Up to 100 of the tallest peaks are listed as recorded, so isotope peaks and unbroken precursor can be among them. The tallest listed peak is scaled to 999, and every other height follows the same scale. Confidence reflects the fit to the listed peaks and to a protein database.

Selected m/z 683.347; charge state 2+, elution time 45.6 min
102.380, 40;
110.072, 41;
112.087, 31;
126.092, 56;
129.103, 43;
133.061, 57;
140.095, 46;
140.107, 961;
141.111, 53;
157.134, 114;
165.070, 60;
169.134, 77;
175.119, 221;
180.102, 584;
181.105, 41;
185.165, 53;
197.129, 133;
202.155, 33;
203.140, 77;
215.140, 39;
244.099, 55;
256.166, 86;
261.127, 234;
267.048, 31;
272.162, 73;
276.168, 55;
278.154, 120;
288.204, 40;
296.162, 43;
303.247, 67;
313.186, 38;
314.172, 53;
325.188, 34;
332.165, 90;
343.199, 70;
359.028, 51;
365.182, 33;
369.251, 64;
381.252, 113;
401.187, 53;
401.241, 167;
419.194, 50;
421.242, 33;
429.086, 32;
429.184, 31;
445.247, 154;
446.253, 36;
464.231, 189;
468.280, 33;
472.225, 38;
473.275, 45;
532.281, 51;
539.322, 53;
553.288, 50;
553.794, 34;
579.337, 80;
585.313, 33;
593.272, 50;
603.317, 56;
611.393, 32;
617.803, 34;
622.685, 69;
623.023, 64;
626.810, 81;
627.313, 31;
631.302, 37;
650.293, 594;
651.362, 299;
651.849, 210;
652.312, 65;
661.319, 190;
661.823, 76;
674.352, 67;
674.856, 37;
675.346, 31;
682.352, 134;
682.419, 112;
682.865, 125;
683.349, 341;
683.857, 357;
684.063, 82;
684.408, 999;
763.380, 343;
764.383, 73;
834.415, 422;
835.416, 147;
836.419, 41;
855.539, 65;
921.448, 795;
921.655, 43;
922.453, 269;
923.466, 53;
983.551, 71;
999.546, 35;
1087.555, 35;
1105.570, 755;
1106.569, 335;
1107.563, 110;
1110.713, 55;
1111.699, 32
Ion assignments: immonium R-NH3 (112.087); y1+ (175.119); b2-CH4SO+ (197.129); b2+ (261.127); K[Propionyl]S internal (272.162); y2+ (276.168); K[Propionyl]SA-H2O internal (325.188); M[Oxidation]K[Propionyl] internal (332.165); K[Propionyl]SA internal (343.199); b3-CH4SO+ (381.252); M[Oxidation]K[Propionyl]S-H2O internal (401.187); M[Oxidation]K[Propionyl]S internal (419.194); b3+ (445.247); b3+ isotope (446.253); y4+ (464.231); b4-CH4SO+ (468.280); b4+ (532.281); b5-CH4SO+ (539.322); y10++ (553.288); y10++ isotope (553.794); b5-H2O+ (585.313); y5+ (593.272); b5+ (603.317); y11-H2O++ (617.803); y11++ (626.810); y11++ isotope (627.313); y6+ (650.293); precursor++ (683.349); precursor++ isotope (683.857); y7+ (763.380); y7+ isotope (764.383); y8+ (834.415); y8+ isotope (835.416); y8+ 2nd isotope (836.419); y9+ (921.448); y9+ isotope (922.453); y10-H2O+ (1087.555); y10+ (1105.570); y10+ isotope (1106.569); y10+ 2nd isotope (1107.563)
Proposed peptides:
1. LM[Oxidation]K[Propionyl]SAIGEGMTR, very likely
Modified residues: oxidation on M2 and propionylation on K3; Molecular formula: C56H100N16O19S2; Calculated monoisotopic mass: 1364.6792 Da; Share of listed intensity explained: 51%; Precursor neutral mass: 1364.679 Da; Order taken from the database: G9-M10

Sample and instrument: The sample was prepared from Homo sapiens. Recorded for this sample: strain: U2OS; material: cells (histone gel bands from total extract). Enzyme: trypsin. Instrument: Q Exactive HF (fragmentation by HCD).